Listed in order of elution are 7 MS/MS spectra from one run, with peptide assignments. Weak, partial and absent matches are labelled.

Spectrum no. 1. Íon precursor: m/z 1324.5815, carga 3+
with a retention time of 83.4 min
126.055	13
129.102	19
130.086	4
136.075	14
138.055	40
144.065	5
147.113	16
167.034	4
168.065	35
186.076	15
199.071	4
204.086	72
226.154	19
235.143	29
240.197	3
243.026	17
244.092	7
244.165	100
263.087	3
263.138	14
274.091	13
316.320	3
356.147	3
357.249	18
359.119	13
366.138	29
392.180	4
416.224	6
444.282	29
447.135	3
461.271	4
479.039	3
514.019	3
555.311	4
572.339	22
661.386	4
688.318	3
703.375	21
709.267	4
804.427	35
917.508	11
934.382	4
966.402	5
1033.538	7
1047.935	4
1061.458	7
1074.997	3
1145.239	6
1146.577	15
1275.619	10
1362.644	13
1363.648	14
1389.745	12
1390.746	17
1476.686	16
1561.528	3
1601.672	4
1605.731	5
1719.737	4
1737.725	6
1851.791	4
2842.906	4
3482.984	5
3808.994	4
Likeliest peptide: YVESDDEKPLDDETVNEDASNENSENDITMQSLPK selected as M+1 80% / YVESDDEKPLDDETVN[Deamidated]EDASNENSENDITMQSLPK 10%
Fragment assignments (best match):
y1 +K: 147.113
y2 +P: 244.165
y3 +L: 357.249
y4 +S: 444.282
y5 +Q: 572.339
y6 +M: 703.375
y7 +T: 804.427
y8 +I: 917.508
y10 +ND: 1146.577
y11 +E: 1275.619
y12 +S: 1362.644
y13 +N: 1476.686
y14 +E: 1605.731
y19 2+: 1061.458
b2 +YV: 263.138
b3 +E: 392.180
b6 +SDD: 709.267
b8 +EK: 966.402
y1-H2O: 129.102
y1-NH3: 130.086
y2-H2O: 226.154
y5-NH3: 555.311
a2: 235.143
internal NE: 244.092
internal NED: 359.119
internal ESDD: 447.135
imm Y: 136.075
y12 isotope: 1363.648

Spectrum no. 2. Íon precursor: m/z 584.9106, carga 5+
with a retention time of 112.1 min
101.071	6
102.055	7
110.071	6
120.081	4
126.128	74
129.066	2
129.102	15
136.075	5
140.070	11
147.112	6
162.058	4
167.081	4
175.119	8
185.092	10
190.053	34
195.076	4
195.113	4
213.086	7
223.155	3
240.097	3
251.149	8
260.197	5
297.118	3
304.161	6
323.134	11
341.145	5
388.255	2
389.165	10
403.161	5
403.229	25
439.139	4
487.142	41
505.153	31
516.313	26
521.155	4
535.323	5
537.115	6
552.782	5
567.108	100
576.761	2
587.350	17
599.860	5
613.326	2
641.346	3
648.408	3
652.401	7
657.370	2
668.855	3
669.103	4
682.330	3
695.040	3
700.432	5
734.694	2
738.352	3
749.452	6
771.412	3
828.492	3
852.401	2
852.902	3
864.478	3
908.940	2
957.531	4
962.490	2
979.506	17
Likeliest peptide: ETQLHLDDALRGQEDLKEQLAIVER selected as M+1 90%
Fragment assignments:
y1 +R: 175.119
y2 +E: 304.161
y3 +V: 403.229
y4 +I: 516.313
y5 +A: 587.350
y6 +L: 700.432
y7 +Q: 828.492
y8 +E: 957.531
y10 2+ +LK: 599.860
y11 2+ +D: 657.370
y18 3+: 695.040
b2-H2O: 213.086
b3-H2O: 341.145
b15-H2O 2+: 852.401
b16-H2O 2+: 908.940
a1: 102.055
imm Q: 101.071
imm H: 110.071
b15-H2O 2+ isotope: 852.902

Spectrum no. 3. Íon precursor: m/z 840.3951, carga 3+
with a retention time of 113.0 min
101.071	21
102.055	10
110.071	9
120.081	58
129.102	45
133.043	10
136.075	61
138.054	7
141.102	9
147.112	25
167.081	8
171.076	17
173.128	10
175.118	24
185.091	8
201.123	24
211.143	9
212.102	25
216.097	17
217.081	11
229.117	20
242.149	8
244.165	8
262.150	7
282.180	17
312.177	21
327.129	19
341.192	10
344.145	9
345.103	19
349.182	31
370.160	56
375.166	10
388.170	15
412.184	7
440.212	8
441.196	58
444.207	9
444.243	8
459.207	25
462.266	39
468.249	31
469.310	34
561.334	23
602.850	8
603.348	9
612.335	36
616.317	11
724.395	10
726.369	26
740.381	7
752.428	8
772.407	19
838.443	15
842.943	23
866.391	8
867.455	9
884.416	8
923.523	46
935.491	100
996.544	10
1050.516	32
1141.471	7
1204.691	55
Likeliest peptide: TDLNPDNLQGGDDLDPNYVLSSR selected as M+1 90%
Fragment assignments:
y1 +R: 175.118
y2 +S: 262.150
y3 +S: 349.182
y4 +L: 462.266
y5 +V: 561.334
y6 +Y: 724.395
y7 +N: 838.443
y8 +P: 935.491
y8 2+: 468.249
y9 +D: 1050.516
b2 +TD: 217.081
b4 +LN: 444.207
b8-NH3: 866.391
internal NPD: 327.129
internal DDL: 344.145
internal GGDD: 345.103
internal PNY: 375.166
internal DLNP: 440.212
internal DLDP: 441.196
imm Q: 101.071
imm Y: 136.075

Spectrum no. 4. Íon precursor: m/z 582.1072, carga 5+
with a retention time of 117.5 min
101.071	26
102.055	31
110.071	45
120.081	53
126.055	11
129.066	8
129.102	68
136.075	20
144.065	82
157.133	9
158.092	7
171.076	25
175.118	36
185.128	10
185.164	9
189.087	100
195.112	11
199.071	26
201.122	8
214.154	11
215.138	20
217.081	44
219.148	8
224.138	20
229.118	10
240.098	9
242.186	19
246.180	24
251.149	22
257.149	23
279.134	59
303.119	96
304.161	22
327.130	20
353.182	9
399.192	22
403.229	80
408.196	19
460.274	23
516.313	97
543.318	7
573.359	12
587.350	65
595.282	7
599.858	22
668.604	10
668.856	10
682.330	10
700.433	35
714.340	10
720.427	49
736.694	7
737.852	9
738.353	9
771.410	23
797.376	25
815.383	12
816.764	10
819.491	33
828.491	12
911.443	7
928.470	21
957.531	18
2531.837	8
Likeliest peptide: DTQLHLDDALRGQEDLKEQLAIVER selected as M+1 85% / DTQLHLDDALRGQ[Deamidated]EDLKEQLAIVER 5%
Fragment assignments (best match):
y1 +R: 175.118
y2 +E: 304.161
y3 +V: 403.229
y4 +I: 516.313
y5 +A: 587.350
y6 +L: 700.433
y7 +Q: 828.491
y8 +E: 957.531
y9 2+ +K: 543.318
y10 2+ +L: 599.858
y21 3+: 816.764
b2 +DT: 217.081
b5 +QLH: 595.282
y1-NH3: 158.092
b2-H2O: 199.071
b3-H2O: 327.130
a2: 189.087
imm Q: 101.071
imm E: 102.055
imm H: 110.071

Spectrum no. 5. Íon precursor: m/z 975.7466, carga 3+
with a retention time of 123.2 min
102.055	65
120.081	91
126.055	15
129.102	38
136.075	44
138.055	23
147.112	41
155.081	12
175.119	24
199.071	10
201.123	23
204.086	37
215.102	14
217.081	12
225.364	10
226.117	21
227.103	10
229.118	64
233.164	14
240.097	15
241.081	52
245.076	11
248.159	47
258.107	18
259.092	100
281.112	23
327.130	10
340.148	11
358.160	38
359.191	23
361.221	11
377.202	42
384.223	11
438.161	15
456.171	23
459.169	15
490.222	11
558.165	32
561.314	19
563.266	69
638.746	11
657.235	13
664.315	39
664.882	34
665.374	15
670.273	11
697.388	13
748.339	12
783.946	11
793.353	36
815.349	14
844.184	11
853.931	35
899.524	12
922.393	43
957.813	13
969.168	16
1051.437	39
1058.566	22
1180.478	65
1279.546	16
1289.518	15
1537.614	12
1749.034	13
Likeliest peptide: EQSELDQDLDDVEEVEEEETGEETK selected as M+1 90%
Fragment assignments:
y1 +K: 147.112
y2 +T: 248.159
y3 +E: 377.202
y5 +GE: 563.266
y6 +T: 664.315
y7 +E: 793.353
y8 +E: 922.393
y9 +E: 1051.437
y10 +E: 1180.478
y11 +V: 1279.546
b2 +EQ: 258.107
y1-H2O: 129.102
y3-H2O: 359.191
b2-H2O: 240.097
b2-NH3: 241.081
b3-H2O: 327.130
b4-H2O: 456.171
a1: 102.055
internal ELD-H2O: 340.148
internal ELD: 358.160
internal DLDD: 459.169

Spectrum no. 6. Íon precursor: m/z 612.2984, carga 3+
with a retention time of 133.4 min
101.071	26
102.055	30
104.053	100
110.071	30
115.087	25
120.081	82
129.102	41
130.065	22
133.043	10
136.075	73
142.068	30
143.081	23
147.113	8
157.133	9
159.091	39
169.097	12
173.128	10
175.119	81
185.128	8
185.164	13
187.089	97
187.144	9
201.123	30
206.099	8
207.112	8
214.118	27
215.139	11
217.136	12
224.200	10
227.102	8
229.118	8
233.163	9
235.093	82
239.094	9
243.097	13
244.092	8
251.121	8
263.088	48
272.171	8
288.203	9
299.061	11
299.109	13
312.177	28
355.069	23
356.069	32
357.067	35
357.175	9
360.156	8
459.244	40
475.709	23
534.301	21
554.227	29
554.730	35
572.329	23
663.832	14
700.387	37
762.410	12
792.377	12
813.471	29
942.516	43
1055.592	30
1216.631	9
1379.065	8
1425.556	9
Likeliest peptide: MMLDQC[Carbamidomethyl]LELQLFHR selected as M+1 90%
Fragment assignments:
y1 +R: 175.119
y2 +H: 312.177
y3 +F: 459.244
y4 +L: 572.329
y5 +Q: 700.387
y6 +L: 813.471
y7 +E: 942.516
y8 +L: 1055.592
b2 +MM: 263.088
y10-NH3 2+: 663.832
a2: 235.093
internal LD-CO: 201.123
internal LD: 229.118
internal DQ: 244.092
internal LDQ: 357.175
internal MLD: 360.156
imm Q: 101.071
imm E: 102.055
imm M: 104.053
imm H: 110.071
imm F: 120.081
imm C(cam): 133.043

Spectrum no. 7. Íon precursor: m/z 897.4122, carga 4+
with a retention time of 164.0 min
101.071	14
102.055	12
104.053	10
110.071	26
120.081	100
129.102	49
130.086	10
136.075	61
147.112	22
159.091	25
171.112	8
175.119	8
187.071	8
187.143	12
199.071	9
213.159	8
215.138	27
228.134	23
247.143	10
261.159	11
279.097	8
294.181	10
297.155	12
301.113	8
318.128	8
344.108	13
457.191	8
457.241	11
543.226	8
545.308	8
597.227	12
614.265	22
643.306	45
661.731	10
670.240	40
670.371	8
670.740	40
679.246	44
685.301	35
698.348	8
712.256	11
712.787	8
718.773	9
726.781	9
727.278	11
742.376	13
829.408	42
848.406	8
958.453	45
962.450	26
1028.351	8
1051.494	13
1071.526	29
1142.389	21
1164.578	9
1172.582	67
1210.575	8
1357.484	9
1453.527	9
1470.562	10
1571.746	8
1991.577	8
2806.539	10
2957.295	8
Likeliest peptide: HDSEQDNSDNNTIFVQGLGENVTIESVADYFK selected as M+1 90%
Fragment assignments:
y1 +K: 147.112
y2 +F: 294.181
y3 +Y: 457.241
y5 +AD: 643.306
y6 +V: 742.376
y7 +S: 829.408
y8 +E: 958.453
y9 +I: 1071.526
y10 +T: 1172.582
y14: 1571.746
b5: 597.227
b6 +D: 712.256
b9 +NSD: 1028.351
b10 +N: 1142.389
b12 +NT: 1357.484
b12 2+: 679.246
b13 +I: 1470.562
y1-H2O: 129.102
y1-NH3: 130.086
b12-H2O 2+: 670.240
b12-NH3 2+: 670.740
b13-NH3: 1453.527
b13-H2O 2+: 726.781
b13-NH3 2+: 727.278
internal GL: 171.112
internal GE: 187.071
internal TI-CO: 187.143
internal TI: 215.138
internal VQ: 228.134
internal FV: 247.143
internal IF: 261.159
internal DY: 279.097
internal GEN: 301.113
imm Q: 101.071
imm E: 102.055
imm H: 110.071
imm F: 120.081
imm Y: 136.075

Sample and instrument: This sample is of Homo sapiens origin. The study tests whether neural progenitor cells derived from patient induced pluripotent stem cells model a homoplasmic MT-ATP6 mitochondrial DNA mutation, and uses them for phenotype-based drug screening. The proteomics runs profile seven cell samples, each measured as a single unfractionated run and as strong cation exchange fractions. Cleaved with trypsin. Ion dissociation was performed by HCD.